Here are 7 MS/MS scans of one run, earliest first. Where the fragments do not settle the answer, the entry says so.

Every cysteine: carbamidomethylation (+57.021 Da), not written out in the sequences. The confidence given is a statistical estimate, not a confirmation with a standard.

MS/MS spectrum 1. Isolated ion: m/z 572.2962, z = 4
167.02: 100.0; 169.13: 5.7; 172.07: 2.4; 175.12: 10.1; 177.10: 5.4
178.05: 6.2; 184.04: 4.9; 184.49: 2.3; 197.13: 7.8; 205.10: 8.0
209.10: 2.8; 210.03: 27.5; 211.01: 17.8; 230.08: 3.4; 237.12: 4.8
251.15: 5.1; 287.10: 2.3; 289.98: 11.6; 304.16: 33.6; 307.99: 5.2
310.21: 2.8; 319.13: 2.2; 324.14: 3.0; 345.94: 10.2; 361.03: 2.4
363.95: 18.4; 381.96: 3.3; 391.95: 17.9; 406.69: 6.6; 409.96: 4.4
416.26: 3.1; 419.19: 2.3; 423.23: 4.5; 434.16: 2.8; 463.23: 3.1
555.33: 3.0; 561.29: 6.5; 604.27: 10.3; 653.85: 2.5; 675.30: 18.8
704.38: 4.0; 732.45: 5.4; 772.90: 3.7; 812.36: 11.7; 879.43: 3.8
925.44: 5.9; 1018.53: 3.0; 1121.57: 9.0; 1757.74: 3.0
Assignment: FGNDPVLHTALPVIHAGQN[Deamidated]ER - 99%
Mass error: +0.2 ppm
Explained intensity: 32%
Measured neutral mass: 2285.156 Da
Peak annotations:
ion	m/z
y1+	175.12
y2+	304.16
y3+	419.19
y5+	604.27
y6+	675.30
y7+	812.36
y7++	406.69
y8+	925.44
y8++	463.23
y10+	1121.57
y10++	561.29
b2+	205.10
b3+	319.13
b4+	434.16
a2+	177.10
int(PVL)	310.21
int(LHTA)	423.23

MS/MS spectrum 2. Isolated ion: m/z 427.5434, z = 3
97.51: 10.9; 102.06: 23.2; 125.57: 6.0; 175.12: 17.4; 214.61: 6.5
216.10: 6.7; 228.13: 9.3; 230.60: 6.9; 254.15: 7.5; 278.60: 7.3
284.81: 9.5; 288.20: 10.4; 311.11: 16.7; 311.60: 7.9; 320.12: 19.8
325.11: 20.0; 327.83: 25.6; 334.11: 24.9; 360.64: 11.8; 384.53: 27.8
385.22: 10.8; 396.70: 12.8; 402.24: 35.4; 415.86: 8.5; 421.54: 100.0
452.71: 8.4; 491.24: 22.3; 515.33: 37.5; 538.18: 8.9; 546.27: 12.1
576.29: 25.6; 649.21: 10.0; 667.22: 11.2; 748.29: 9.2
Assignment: EGIEAEVINLR with a calcium ion in place of two protons (+37.947 Da) (unlocalised) - 90%
Measured neutral mass: 1279.608 Da
Peak annotations:
ion	m/z
y1+	175.12
y2+	288.20
y3+	402.24
y4+	515.33
y8++	491.24
y8+++	327.83
y10++	576.29
y10+++	384.53
b5+	538.18
b6+	667.22
y3-NH3+	385.22
b6-H2O+	649.21
a1+	102.06
precursor-H2O+++	421.54
int(IN)	228.13

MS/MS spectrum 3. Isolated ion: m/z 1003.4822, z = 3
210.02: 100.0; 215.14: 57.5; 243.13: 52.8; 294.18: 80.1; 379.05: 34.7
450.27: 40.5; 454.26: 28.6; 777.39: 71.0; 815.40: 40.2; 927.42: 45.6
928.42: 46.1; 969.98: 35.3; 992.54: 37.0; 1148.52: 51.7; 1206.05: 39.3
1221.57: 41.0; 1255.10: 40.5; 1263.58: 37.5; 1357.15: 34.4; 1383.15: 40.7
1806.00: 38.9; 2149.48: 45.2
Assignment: LEAGKDVQLKHTEMYDGYTDDFGVFK isolated at M+2 - 60%; anything else - 40%
Measured neutral mass: 3007.425 Da (M+2 peak)
Peak annotations:
ion	m/z
y2+	294.18
y4+	450.27
y10+	1148.52
b2+	243.13
a2+	215.14

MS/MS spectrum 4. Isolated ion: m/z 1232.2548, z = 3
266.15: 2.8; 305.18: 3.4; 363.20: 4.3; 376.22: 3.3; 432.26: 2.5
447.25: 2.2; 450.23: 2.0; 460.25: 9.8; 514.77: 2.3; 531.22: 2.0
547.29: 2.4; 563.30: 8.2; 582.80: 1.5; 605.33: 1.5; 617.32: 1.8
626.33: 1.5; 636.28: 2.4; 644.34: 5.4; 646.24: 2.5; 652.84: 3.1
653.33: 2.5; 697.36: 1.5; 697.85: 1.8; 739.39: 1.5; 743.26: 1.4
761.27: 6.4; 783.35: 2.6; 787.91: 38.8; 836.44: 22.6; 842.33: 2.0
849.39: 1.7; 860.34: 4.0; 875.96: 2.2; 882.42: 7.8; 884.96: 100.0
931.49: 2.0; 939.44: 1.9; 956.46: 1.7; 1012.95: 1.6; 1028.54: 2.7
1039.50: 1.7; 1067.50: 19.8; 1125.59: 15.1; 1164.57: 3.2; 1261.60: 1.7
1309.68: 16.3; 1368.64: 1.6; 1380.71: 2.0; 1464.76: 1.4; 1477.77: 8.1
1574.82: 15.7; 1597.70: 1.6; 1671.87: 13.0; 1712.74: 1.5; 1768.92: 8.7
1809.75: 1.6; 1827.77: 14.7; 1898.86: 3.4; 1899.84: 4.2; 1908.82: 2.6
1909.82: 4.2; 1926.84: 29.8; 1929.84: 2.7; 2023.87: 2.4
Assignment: FAK[Methyl]CDFVGQPGFNDDDVPPPPAPSPPPSAASAAASAK - 75%; FAKCD[Methyl]FVGQPGFNDDDVPPPPAPSPPPSAASAAASAK - 10%; anything else - 15%
Measured neutral mass: 3693.743 Da
Peak annotations under the best match:
ion	m/z
y3+	305.18
y4+	376.22
y5+	447.25
y7+	605.33
y11+	931.49
y12+	1028.54
y12++	514.77
y13+	1125.59
y13++	563.30
y15+	1309.68
y16+	1380.71
y17+	1477.77
y17++	739.39
y18+	1574.82
y18++	787.91
y19+	1671.87
y19++	836.44
y20+	1768.92
y20++	884.96
b5+	636.28
b6+	783.35
b7+	882.42
b8+	939.44
b9+	1067.50
b12+	1368.64
b14+	1597.70
b15+	1712.74
b16+	1827.77
b17+	1926.84
b18+	2023.87
y20-H2O++	875.96
b16-H2O+	1809.75
b17-H2O+	1908.82
b17-NH3+	1909.82
a9+	1039.50
int(PPA)	266.15
int(PPPA)	363.20
int(PPAPS)	450.23
int(PPPPA)	460.25
int(PGFND)	531.22
int(PPPAPS)	547.29
int(PGFNDD)	646.24

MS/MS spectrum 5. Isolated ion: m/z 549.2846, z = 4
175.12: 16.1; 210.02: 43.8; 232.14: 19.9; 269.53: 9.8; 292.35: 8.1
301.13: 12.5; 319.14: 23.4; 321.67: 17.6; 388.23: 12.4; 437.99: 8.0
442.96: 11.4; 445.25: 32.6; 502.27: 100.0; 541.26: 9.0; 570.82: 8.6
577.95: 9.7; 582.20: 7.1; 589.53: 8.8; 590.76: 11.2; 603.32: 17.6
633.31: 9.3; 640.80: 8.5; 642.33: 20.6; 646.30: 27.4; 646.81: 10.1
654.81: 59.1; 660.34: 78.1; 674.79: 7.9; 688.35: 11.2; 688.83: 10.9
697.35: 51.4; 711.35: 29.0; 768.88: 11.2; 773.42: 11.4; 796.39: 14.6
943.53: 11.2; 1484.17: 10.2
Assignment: KTAQELNVSLEGIIGTGGGVGR + a calcium ion in place of two protons (+37.947 Da) (site open) - 40%; anything else - 60%
Measured neutral mass: 2193.109 Da
Peak annotations:
ion	m/z
y1+	175.12
y2+	232.14
y4+	388.23
y5+	445.25
y6+	502.27
y7+	603.32
y8+	660.34
y9+	773.42
y11+	943.53
b12++	654.81
b13++	711.35
b15++	796.39
y8-H2O+	642.33
y8-H2O++	321.67
b12-NH3++	646.30

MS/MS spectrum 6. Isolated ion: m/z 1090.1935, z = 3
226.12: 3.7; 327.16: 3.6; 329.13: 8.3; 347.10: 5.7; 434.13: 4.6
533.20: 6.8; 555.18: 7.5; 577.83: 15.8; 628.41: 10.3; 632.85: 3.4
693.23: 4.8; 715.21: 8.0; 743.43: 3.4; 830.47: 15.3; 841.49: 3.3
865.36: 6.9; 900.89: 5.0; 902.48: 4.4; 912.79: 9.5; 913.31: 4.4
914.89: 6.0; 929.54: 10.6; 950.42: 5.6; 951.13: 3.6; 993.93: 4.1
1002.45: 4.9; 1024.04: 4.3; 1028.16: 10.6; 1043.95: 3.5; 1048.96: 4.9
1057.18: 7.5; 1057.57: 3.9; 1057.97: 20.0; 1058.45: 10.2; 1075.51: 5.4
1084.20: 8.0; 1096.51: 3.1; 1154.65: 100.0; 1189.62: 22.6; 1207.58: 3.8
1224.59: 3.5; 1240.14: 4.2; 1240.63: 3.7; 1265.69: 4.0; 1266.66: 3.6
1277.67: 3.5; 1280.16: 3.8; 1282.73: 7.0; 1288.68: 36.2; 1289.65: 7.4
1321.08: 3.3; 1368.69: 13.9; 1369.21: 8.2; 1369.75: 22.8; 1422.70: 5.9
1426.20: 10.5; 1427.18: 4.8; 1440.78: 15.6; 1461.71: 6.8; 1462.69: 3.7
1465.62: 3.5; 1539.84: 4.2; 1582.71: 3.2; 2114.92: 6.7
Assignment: none found
Measured neutral mass: 3267.559 Da

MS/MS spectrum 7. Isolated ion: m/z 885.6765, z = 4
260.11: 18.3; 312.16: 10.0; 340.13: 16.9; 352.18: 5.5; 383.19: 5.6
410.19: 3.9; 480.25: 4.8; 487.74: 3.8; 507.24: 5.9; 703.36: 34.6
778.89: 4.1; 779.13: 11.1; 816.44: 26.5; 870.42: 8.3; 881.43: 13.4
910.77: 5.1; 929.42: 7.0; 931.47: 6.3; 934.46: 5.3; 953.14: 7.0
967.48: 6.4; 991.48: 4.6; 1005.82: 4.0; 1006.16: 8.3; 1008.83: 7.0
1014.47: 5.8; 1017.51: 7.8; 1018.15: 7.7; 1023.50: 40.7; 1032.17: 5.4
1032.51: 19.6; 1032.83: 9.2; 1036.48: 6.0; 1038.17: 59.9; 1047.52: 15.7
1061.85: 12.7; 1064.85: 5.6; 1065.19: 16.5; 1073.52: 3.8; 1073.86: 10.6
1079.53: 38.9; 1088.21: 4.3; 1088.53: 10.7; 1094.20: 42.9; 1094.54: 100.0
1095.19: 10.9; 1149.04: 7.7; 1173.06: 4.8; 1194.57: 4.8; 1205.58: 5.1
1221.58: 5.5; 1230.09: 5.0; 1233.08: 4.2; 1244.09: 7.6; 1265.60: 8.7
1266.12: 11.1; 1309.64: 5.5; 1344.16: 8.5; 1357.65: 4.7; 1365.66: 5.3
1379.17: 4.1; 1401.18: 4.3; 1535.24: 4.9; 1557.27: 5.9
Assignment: QMPAPDVATVAATSKLTPAVNENYTDIPVSNMR with a calcium ion in place of two protons (+37.947 Da); the site is not settled - 90%
Measured neutral mass: 3538.677 Da
Peak annotations:
ion	m/z
y4+	507.24
y6+	703.36
y6++	352.18
y7+	816.44
y8+	931.47
y9+	1032.51
y11+	1309.64
y16++	929.42
y18++	1036.48
y21++	1194.57
y22++	1230.09
y23++	1265.60
y25++	1365.66
y25+++	910.77
y26++	1401.18
y26+++	934.46
y27+++	967.48
y28+++	1005.82
y29+++	1038.17
y30+++	1061.85
y31+++	1094.20
b2+	260.11
b23++	1173.06
y22-NH3++	1221.58
b3-NH3+	340.13
b4-H2O+	410.19
precursor-NH3++++	881.43
int(PDV)	312.16
int(APDV)	383.19
int(PAPDV)	480.25
y28+++ isotope	1006.16
y31+++ isotope	1094.54

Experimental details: Organisms in this study: Leishmania tarentolae and Trypanosoma cruzi cruzi. Protease used: trypsin. Analysis was carried out on Q Exactive.